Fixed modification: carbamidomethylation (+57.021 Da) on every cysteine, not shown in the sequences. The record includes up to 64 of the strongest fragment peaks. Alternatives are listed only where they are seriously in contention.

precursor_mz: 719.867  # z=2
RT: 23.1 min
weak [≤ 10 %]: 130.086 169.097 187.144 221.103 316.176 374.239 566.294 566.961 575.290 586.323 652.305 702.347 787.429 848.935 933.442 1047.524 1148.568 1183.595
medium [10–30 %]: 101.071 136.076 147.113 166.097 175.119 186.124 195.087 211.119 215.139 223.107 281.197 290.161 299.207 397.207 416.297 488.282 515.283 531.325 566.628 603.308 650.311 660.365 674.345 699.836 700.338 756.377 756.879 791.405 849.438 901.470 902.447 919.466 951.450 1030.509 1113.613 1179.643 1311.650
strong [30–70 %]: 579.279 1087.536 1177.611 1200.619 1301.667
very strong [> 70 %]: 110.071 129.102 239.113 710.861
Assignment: HTLGENIADNGGLK (prob. 0.99)
Mods: none
Calculated monoisotopic mass: 1437.7212 Da
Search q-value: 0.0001
From protein: Endothelin-converting enzyme 1 (ECE1, P42892)
Location: 663-676
Taxon: Homo sapiens
Neutral mass: 1437.719 Da
What each peak is: {"H immonium": 110.071, "y1-H2O": 129.102, "y1-NH3": 130.086, "y1": 147.113, "TL-CO internal": 187.144, "a2": 211.119, "TL internal": 215.139, "b2-H2O": 221.103, "b2": 239.113, "y3-H2O": 299.207, "y4": 374.239, "y5": 488.282, "y6": 603.308, "b6": 652.305, "y7": 674.345, "prec-H2O(2+)": 710.861, "y8": 787.429, "y9": 901.470, "b9-H2O": 933.442, "b9": 951.450, "y10": 1030.509, "y11": 1087.536, "y12-NH3": 1183.595, "y12": 1200.619, "y13": 1301.667}

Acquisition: The sample under study is from Homo sapiens. Experimental condition: material: right atrium biopsy; clinical group: mitral valve regurgitation; fraction: 10. Proteins were cut into peptides with trypsin. Acquisition: HCD on Q Exactive.